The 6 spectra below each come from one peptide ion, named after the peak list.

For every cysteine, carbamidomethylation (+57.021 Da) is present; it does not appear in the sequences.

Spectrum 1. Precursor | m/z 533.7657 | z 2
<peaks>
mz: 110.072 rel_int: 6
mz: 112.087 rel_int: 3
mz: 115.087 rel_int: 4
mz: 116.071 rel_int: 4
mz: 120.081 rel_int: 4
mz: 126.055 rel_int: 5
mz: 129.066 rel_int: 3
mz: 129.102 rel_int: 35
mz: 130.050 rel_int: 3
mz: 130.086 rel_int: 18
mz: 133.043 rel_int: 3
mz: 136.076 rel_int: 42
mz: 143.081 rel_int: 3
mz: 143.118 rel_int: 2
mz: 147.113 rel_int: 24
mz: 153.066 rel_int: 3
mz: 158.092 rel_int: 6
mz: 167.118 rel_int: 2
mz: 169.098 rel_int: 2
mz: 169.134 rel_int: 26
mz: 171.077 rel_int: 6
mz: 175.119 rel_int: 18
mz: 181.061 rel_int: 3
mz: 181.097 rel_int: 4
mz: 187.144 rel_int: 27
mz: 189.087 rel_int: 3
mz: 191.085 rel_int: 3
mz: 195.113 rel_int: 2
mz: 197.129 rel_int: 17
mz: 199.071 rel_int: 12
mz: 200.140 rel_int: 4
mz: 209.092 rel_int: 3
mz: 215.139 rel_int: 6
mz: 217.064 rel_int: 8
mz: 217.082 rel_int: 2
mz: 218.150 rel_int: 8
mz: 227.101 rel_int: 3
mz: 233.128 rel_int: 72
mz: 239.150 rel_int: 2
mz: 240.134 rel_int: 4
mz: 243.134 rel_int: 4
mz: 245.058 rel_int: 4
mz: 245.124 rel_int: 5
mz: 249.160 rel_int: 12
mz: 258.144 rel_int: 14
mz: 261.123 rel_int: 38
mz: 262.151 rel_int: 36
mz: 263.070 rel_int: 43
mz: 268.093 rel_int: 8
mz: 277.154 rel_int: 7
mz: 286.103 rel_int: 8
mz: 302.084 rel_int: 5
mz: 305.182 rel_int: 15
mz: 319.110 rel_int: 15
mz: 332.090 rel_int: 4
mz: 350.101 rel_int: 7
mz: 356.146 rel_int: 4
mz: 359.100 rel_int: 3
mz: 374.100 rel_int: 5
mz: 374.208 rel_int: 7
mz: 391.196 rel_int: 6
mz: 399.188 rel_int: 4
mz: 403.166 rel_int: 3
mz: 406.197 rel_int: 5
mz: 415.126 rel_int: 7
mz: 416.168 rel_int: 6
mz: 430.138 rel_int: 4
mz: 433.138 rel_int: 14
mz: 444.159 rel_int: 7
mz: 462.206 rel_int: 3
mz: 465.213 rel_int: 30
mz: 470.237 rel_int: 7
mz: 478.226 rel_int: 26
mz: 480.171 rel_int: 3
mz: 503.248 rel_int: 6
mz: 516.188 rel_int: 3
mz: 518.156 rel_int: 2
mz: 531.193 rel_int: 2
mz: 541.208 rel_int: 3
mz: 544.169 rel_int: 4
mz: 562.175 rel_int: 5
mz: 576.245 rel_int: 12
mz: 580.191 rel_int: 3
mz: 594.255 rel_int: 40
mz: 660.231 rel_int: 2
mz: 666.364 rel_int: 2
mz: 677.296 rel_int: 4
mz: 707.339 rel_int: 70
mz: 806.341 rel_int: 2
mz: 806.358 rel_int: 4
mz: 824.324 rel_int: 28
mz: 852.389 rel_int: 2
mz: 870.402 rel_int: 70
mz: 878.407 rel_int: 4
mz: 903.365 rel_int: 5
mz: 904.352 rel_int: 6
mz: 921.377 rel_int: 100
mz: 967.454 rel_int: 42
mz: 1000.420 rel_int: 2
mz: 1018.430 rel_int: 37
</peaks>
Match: VPYIECSAK 99%
Theoretical neutral mass: 1065.5165 Da | Error: +0.3 ppm | Cleavages seen: 8 of 8 | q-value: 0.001
Annotation:
y7 870.40
y6 707.34
y8 967.45
imm. Y 136.08
y5 594.26
y1-H2O 129.10
y4 465.21
a2 169.13
y1 147.11
y1-NH3 130.09
b2 197.13
y3 305.18
y5-H2O 576.25
y2 218.15
internal PYI 374.21
internal PYIE 503.25
internal YIE 406.20
y2-H2O 200.14
internal IEC 403.17
imm. C(cam) 133.04
y7-H2O 852.39

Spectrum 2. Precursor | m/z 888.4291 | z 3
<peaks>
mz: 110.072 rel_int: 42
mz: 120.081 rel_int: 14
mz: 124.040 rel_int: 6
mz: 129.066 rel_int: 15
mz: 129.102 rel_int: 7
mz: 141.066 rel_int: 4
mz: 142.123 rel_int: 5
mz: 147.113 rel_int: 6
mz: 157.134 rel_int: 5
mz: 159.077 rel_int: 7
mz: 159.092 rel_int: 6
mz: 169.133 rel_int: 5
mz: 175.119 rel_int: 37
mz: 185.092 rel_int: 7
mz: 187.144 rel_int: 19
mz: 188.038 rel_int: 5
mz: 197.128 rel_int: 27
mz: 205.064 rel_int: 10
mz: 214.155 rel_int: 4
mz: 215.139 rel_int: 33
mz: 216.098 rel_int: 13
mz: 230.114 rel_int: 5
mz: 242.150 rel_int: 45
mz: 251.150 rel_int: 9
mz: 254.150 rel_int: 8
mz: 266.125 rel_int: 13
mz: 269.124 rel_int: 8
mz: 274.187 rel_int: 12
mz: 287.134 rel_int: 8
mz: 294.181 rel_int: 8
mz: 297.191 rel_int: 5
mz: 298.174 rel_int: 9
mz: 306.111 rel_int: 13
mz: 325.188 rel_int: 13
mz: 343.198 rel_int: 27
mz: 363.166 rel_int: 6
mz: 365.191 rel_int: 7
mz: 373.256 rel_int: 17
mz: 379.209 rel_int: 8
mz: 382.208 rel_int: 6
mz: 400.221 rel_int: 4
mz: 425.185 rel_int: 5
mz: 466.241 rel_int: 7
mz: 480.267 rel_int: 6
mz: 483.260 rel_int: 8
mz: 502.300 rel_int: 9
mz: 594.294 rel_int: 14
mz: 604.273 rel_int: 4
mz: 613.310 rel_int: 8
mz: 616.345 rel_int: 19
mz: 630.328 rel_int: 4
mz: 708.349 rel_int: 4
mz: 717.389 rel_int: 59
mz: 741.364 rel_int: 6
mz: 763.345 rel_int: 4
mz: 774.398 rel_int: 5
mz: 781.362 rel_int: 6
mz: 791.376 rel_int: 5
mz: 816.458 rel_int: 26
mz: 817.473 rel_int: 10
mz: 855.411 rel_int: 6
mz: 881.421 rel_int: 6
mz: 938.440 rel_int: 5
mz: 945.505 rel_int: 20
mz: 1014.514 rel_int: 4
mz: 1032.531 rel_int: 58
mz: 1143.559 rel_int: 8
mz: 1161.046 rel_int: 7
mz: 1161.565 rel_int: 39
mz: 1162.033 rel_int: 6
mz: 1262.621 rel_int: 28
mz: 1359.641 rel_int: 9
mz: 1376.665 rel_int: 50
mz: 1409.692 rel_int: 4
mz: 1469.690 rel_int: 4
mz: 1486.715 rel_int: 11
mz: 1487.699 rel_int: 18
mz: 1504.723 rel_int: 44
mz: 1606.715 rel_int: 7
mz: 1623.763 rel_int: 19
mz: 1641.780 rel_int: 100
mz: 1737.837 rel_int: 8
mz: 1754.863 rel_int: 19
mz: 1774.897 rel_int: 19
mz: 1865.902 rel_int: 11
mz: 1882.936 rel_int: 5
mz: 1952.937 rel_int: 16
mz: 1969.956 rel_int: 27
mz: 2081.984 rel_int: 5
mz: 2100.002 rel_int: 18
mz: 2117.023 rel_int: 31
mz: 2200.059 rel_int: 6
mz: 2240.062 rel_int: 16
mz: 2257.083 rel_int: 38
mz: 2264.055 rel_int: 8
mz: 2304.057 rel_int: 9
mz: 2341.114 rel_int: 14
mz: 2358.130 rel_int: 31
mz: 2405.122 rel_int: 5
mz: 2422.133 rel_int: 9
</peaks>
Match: GALTGM[Oxidation]FSQIHQNTESEVTNEVVR 99%
Theoretical neutral mass: 2662.2657 Da | Error: -0.1 ppm | Cleavages seen: 22 of 23 | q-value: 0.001
Annotation:
y14 1641.78
y6 717.39
y9 1032.53
y12 1376.67
b3 242.15
y13 1504.72
imm. H 110.07
y10 1161.57
y20-CH4SO 2257.08
y1 175.12
internal LT 215.14
y21-CH4SO 2358.13
y18 2117.02
y11 1262.62
internal LT-H2O 197.13
y17 1969.96
b4 343.20
y7 816.46
y8 945.51
y14-H2O 1623.76
internal LT-CO 187.14
y5 616.35
y15 1754.86
y13-NH3 1487.70
y18-NH3 2100.00
y3 373.26
y17-NH3 1952.94
b2 129.07
imm. F 120.08
internal HQ 266.13
internal TGM[Oxidation] 306.11
internal SQ 216.10
b4-H2O 325.19
y2 274.19
y13-H2O 1486.72
y16-NH3 1865.90
internal GM[Oxidation] 205.06
y21 2422.13
y12-NH3 1359.64
y20-NH3 2304.06
internal IH 251.15
y4 502.30
y10-H2O 1143.56
internal QIH 379.21
b6-CH4SO 483.26
y15-NH3 1737.84
y19 2264.06
internal TG 159.08
y20 2+ 1161.05
internal SQIH 466.24
y19-CH4SO 2200.06
b8 781.36
b5-H2O 382.21
internal FSQ 363.17
y16 1882.94
y21-NH3 2405.12
b5 400.22
y9-H2O 1014.51
b8-H2O 763.35
b7-CH4SO 630.33
a3 214.16
internal TG-H2O 141.07

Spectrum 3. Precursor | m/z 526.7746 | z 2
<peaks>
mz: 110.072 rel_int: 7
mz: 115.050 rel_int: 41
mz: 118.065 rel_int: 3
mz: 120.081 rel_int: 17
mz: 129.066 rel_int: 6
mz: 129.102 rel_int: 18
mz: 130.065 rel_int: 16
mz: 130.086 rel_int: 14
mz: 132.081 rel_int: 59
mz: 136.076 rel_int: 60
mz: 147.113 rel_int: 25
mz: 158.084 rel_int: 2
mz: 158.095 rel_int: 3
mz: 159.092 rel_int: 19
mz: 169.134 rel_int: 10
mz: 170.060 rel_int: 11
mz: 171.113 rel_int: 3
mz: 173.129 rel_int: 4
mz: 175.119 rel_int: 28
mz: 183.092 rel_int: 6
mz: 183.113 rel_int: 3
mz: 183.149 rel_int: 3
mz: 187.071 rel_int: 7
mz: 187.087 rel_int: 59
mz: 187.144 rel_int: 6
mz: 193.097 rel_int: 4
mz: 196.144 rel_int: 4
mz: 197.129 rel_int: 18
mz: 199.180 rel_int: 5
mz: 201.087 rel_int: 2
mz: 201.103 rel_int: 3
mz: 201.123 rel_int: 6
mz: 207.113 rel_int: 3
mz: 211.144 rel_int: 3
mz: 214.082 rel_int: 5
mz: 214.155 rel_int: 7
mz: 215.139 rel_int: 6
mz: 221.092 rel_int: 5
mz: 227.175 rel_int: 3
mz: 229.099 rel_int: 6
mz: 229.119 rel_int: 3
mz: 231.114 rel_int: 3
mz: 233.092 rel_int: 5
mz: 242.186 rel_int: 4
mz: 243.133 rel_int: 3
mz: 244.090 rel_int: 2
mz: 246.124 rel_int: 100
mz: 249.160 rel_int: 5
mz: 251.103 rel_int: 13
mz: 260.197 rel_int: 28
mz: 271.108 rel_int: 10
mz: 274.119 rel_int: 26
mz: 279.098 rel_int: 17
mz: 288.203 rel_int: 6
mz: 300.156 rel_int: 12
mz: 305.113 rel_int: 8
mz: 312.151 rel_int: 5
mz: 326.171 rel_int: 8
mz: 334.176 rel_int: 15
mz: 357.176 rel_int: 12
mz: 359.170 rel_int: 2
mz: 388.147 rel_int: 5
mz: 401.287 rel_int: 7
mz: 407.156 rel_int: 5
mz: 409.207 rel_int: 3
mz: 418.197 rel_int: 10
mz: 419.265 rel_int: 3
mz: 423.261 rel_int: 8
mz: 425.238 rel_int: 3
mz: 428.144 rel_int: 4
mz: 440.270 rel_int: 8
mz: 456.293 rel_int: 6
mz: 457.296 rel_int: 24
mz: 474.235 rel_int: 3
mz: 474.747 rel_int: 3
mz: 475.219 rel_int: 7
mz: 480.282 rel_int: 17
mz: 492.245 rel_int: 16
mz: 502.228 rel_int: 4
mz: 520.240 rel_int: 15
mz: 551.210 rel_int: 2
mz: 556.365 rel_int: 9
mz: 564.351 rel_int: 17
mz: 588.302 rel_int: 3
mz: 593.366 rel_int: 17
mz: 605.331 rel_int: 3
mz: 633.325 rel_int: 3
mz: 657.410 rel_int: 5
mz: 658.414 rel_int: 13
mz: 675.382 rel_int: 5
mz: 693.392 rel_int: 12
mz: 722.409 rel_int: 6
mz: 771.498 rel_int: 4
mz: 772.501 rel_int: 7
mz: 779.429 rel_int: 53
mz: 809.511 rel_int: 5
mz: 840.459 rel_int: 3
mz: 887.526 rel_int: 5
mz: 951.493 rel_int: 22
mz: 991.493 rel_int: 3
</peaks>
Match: SWGELGYIK 99%
Theoretical neutral mass: 1051.5338 Da | Error: +0.8 ppm | Cleavages seen: 7 of 8 | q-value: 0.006
Annotation:
a2 246.12
imm. Y 136.08
y7 779.43
y2 260.20
b2 274.12
y1 147.11
imm. W 159.09
y1-H2O 129.10
y5 593.37
y4 480.28
internal LGY 334.18
y1-NH3 130.09
internal GEL 300.16
internal GELG 357.18
y3 423.26
y6 722.41
y2-H2O 242.19
y8-NH3 2+ 474.75

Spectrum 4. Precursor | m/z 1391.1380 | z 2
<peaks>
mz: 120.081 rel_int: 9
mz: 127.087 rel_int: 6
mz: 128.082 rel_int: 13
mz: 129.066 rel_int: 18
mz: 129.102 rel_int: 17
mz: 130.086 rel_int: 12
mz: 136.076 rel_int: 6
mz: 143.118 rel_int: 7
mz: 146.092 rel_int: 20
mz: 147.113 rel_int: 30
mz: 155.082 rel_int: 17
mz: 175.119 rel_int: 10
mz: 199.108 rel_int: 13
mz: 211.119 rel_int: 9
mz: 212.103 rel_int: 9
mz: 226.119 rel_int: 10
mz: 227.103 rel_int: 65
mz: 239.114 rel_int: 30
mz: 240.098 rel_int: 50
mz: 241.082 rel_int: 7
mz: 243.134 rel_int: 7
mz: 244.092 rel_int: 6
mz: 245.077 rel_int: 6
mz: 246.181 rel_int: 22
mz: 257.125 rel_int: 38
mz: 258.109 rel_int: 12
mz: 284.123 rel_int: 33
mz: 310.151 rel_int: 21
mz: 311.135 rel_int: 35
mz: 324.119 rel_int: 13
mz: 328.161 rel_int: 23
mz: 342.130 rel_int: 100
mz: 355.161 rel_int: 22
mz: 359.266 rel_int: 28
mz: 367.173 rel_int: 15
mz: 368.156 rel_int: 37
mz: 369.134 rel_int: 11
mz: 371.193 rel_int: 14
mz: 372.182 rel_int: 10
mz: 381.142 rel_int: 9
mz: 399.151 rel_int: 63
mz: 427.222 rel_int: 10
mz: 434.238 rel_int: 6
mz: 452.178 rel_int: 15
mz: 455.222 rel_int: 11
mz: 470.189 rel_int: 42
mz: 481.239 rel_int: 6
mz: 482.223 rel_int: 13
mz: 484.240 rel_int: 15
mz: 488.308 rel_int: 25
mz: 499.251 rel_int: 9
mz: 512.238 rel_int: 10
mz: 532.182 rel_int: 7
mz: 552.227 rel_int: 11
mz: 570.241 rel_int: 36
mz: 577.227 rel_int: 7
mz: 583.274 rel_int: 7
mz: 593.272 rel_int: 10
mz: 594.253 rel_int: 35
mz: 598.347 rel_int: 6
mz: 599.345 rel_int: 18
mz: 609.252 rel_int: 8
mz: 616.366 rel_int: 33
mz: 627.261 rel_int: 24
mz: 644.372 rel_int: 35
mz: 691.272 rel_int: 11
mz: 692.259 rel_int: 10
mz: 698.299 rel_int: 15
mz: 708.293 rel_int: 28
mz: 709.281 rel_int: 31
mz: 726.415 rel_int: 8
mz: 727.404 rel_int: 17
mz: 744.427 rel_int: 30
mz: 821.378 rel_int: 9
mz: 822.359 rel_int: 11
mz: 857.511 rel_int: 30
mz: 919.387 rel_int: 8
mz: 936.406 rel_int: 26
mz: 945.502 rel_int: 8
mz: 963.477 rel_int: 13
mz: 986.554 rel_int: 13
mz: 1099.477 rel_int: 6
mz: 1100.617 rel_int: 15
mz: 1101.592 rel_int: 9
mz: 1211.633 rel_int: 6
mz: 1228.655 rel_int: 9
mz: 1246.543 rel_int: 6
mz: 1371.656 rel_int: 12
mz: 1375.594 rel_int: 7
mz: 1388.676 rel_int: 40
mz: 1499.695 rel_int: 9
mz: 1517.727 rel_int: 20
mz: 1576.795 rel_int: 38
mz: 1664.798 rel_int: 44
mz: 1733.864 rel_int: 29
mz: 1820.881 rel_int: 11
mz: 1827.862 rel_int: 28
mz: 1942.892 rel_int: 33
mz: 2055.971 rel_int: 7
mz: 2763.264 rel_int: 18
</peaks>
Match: QQAGPEDIDYFECQNELQQELVK 99%
Theoretical neutral mass: 2780.2599 Da | Error: +0.5 ppm | Cleavages seen: 17 of 22 | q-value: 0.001
Annotation:
internal PED 342.13
internal PE 227.10
internal GPED 399.15
b2-NH3 240.10
y13 1664.80
y11 1388.68
b2 257.13
b4-NH3 368.16
internal PEDID 570.24
b3-NH3 311.14
b6-NH3 594.25
y5 616.37
internal GPE 284.12
y15 1942.89
b7-NH3 709.28
y6 744.43
y1 147.11
b2-H2O 239.11
y7 857.51
b7-H2O 708.29
y14 1827.86
y3 359.27
b9-H2O 936.41
y4 488.31
b3 328.16
y2 246.18
internal AGPE 355.16
b3-H2O 310.15
y12 1517.73
internal AG 129.07
y5-NH3 599.35
internal GP 155.08
y6-NH3 727.40
y1-H2O 129.10
b4-H2O 367.17
internal ELQ 371.19
internal PED-H2O 324.12
internal PE-CO 199.11
y8 986.55
internal QE 258.11
y1-NH3 130.09
y11-NH3 1371.66
b8-NH3 822.36
internal AGP 226.12
b6-H2O 593.27
y10 1228.66
imm. F 120.08
internal ELQQ 499.25
b8-H2O 821.38
y6-H2O 726.42
internal EL 243.13
y16 2055.97
internal ECQN 532.18
b12-H2O 1375.59
internal ED 245.08
internal GP-CO 127.09
y10-NH3 1211.63
imm. Y 136.08
b10-H2O 1099.48
internal NE 244.09
b11-H2O 1246.54

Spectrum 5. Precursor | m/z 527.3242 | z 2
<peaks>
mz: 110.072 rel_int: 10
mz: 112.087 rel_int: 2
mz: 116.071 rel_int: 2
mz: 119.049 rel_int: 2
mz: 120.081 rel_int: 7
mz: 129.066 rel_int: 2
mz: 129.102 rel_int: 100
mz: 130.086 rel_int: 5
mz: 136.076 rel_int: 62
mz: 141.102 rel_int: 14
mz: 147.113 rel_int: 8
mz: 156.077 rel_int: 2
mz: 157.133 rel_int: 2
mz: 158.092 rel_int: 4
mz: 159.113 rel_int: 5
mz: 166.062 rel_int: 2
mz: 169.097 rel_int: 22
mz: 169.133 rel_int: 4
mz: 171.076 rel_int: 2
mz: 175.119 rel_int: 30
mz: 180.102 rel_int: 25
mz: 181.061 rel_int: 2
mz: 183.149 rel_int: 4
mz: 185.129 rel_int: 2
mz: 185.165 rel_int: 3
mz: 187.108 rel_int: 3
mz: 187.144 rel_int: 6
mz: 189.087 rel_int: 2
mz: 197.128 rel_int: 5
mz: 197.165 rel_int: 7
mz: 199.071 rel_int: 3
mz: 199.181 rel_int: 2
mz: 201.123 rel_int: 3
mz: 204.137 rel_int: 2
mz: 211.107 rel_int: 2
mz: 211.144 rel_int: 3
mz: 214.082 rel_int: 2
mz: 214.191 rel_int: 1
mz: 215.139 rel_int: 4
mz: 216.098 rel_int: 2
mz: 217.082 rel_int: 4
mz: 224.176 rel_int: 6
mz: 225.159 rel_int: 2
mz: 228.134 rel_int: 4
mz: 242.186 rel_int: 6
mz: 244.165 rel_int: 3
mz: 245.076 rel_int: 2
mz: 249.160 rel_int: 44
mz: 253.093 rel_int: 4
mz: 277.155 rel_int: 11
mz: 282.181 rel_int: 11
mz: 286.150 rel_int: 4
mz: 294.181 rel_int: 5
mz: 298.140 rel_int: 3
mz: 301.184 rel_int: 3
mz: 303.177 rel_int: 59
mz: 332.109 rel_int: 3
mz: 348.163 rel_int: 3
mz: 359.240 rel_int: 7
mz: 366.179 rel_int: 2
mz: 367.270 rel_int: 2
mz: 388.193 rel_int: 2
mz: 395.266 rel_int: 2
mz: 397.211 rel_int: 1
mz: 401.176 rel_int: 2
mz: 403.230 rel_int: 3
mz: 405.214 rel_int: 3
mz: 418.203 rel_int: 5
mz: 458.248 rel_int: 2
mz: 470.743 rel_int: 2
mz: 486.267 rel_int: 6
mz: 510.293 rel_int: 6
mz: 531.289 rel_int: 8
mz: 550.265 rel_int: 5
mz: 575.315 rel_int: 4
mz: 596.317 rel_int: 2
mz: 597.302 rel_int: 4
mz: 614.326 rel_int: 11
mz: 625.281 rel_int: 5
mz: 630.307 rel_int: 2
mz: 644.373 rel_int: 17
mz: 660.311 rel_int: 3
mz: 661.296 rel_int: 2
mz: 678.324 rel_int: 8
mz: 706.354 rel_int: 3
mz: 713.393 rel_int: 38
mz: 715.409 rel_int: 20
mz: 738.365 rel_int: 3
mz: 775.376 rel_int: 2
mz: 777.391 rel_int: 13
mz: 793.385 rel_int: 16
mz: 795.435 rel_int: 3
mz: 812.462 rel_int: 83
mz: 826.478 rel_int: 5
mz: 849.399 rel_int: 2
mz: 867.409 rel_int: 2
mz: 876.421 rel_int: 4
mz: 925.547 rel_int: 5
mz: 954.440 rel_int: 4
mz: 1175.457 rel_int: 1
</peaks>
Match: KLPALLDQR 99%
Theoretical neutral mass: 1052.6342 Da | Error: -0.4 ppm | Cleavages seen: 8 of 8 | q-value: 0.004
Annotation:
y7 812.46
y2 303.18
y1 175.12
y6 715.41
y5 644.37
internal LPA 282.18
y4 531.29
internal PALLD 510.29
b2 242.19
b2-H2O 224.18
b4-NH3 2+ 197.13
y8 925.55
y3 418.20
y2-NH3 286.15
y1-NH3 158.09
y7-NH3 795.44
internal LPAL 395.27
b2-NH3 225.16
y3-NH3 401.18
imm. R-NH3 112.09
a2 214.19

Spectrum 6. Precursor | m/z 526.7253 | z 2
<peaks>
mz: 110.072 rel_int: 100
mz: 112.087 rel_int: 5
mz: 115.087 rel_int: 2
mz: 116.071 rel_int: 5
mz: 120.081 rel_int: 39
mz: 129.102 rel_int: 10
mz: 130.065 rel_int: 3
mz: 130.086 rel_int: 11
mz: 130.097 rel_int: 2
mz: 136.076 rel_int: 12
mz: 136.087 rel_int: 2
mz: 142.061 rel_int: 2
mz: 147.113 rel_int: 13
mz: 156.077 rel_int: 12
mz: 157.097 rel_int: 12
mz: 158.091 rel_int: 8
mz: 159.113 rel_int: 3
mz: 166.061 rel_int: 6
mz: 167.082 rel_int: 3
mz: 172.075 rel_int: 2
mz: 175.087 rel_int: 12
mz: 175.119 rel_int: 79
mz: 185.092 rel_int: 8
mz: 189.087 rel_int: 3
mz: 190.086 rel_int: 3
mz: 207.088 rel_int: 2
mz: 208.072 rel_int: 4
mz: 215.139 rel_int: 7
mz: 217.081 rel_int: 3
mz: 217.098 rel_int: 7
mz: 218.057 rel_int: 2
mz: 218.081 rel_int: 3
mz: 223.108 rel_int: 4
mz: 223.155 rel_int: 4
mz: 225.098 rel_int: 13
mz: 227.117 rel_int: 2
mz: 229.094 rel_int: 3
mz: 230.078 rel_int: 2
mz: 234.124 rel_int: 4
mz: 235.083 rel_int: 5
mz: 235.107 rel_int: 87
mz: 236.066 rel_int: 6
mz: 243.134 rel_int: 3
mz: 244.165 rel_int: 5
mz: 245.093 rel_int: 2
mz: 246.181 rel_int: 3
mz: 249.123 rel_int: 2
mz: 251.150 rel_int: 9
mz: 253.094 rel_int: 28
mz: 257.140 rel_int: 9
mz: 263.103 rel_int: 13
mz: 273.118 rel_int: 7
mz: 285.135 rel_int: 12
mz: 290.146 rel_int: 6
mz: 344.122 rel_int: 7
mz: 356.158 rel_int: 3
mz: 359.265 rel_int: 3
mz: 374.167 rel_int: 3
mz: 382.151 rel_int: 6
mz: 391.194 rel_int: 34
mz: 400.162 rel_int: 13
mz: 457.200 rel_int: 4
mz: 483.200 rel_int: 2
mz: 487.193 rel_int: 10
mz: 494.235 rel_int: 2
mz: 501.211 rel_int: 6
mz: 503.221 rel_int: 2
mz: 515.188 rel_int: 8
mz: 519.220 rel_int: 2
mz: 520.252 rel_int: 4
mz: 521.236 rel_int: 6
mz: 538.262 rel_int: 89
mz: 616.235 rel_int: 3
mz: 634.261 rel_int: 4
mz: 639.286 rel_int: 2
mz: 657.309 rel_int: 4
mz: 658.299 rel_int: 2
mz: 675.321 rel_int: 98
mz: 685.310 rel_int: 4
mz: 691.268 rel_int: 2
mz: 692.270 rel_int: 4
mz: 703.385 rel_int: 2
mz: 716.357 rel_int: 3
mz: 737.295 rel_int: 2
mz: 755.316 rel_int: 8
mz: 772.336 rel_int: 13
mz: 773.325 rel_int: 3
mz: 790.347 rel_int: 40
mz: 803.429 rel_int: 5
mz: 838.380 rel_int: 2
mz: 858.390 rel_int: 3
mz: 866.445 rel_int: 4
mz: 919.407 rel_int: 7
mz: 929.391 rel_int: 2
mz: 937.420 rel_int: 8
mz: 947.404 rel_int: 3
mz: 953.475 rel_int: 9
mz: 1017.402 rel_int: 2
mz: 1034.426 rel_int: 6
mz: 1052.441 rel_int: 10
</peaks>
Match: DFDHFTDR 99%
Theoretical neutral mass: 1051.4359 Da | Error: +0.1 ppm | Cleavages seen: 7 of 7 | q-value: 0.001
Annotation:
imm. H 110.07
y5 675.32
y4 538.26
a2 235.11
y1 175.12
y6 790.35
imm. F 120.08
y3 391.19
internal DH 253.09
y6-H2O 772.34
internal DH-CO 225.10
b2 263.10
internal FDH 400.16
internal HF 285.14
a4 487.19
p 1052.44
internal HF-CO 257.14
b4 515.19
y1-NH3 158.09
y7 937.42
y7-H2O 919.41
y2-NH3 273.12
y2 290.15
y4-NH3 521.24
internal DHFT 501.21
imm. R-NH3 112.09
y4-H2O 520.25
y5-H2O 657.31
y3-NH3 374.17
internal TD-CO 189.09
y6-NH3 773.33
internal TD 217.08
internal FT 249.12
y5-NH3 658.30
b2-H2O 245.09

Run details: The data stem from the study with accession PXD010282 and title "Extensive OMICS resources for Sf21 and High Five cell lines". The study covers Spodoptera frugiperda and Trichoplusia ni. Peptides were generated by digestion with trypsin. Peaks come from MaxQuant's processed lists, in which most multiply charged fragments are given as 1+.